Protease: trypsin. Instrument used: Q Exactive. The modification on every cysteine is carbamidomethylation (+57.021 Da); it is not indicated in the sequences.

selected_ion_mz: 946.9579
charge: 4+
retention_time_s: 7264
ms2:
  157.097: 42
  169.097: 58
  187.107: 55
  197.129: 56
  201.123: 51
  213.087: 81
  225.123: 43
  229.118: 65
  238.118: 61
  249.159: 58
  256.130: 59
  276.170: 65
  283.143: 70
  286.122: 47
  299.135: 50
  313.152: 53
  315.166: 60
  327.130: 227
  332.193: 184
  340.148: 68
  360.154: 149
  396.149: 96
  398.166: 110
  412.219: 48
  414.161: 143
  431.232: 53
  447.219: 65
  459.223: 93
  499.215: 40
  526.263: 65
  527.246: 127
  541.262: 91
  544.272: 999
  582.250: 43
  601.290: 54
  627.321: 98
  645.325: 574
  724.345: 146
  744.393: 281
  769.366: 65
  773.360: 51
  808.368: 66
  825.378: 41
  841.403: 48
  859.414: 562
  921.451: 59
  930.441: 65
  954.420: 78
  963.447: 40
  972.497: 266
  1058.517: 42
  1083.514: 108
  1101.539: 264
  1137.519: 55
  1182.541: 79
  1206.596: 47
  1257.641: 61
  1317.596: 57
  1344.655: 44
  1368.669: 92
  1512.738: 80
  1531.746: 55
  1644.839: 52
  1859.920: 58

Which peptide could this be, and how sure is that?
1) YFKPGMPFDVSVYITNPDNSPASGVEIDVTPDNAK | 99%

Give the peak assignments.
544.272 (y5), 645.325 (y6), 859.414 (y8), 744.393 (y7), 972.497 (y9), 1101.539 (y10), 327.130 (int NPD), 332.193 (y3), 360.154 (int PFD), 724.345 (b6), 414.161 (int PDNS), 527.246 (y5-NH3), 398.166 (int PDNA), 1083.514 (b9), 627.321 (y6-H2O), 459.223 (int PFDV), 1368.669 (b12), 541.262 (int PASGVE), 213.087 (int PD), 1512.738 (y15), 283.143 (a2), 447.219 (y4), 930.441 (b16(2+)), 276.170 (int FK), 229.118 (int VE), 526.263 (y5-H2O), 238.118 (int SPA-H2O), 1257.641 (y12), 315.166 (y3-NH3), 256.130 (int SPA), 921.451 (b16-H2O(2+)), 169.097 (int PA), 1859.920 (b16), 187.107 (int VS), 1531.746 (b13), 313.152 (int TNP), 1644.839 (b14), 201.123 (y2-NH3), 299.135 (int NSP), 412.219 (int PASGV), 841.403 (y8-H2O), 286.122 (int PGM), 1344.655 (y13), 582.250 (int PDNSPA), 157.097 (int GV), 963.447 (y19(2+))

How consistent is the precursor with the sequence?
Referenced to the computed m/z of 946.9567, the error is +1.2 ppm.

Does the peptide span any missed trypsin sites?
No site was missed.